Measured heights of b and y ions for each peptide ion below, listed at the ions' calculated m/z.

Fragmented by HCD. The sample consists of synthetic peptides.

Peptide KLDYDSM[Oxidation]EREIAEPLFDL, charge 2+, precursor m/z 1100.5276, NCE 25
242.186 4 b2
357.213 14 b3
394.197 7 y3
604.334 100 y5
635.304 16 b5
698.824 3 b11^2
733.377 11 y6
734.343 4 b12^2
798.864 17 b13^2
804.414 5 y7
847.391 9 b14^2
903.933 51 b15^2
977.467 54 b16^2
1034.980 99 b17^2
1036.480 3 y17^2
1396.641 5 b11
1467.678 4 b12
1596.721 3 b13